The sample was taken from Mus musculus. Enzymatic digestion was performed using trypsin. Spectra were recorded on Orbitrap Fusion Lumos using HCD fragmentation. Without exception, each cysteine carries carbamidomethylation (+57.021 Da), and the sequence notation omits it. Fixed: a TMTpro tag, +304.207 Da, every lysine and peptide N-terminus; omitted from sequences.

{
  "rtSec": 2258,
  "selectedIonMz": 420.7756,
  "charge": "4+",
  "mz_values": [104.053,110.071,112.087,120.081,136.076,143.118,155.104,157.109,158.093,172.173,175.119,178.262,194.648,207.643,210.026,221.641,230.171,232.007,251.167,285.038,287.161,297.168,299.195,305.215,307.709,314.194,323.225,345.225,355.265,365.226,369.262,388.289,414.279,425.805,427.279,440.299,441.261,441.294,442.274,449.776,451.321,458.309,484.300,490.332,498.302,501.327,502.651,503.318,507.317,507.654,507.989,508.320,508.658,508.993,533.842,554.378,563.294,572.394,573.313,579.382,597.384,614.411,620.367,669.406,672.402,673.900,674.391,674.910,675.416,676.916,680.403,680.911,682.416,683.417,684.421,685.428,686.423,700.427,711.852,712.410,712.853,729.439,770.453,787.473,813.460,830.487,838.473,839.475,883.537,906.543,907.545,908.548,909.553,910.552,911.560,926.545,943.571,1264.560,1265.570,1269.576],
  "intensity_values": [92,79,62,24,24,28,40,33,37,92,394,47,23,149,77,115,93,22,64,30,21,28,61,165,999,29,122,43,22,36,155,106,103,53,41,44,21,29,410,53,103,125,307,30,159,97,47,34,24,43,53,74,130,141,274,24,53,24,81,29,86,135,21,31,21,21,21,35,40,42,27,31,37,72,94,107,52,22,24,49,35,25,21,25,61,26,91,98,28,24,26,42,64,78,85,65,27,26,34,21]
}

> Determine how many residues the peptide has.
Peptide length = 9 residues.

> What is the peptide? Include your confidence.
KLTDIGIRR (99%)

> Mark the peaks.
immonium R-17 112.087; y1-18 157.109; y1-17 158.093; y1 175.119; y4(2+) 251.167; y5-17(2+) 299.195; whole tag 305.215; y5(2+) 307.709; y2-17 314.194; y6(2+) 365.226; b1(2+) 369.262; b2(2+) 425.805; y3-17 427.279; internal IGIR 440.299; y4-17 484.300; y4 501.327; b4(2+) 533.842; y5-17 597.384; y5 614.411; y6-17 712.410; y6 729.439; y7-17 813.460; y7 830.487; y8-17 926.545; y8 943.571

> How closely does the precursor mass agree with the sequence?
+1.8 ppm, based on a calculated m/z of 420.7749.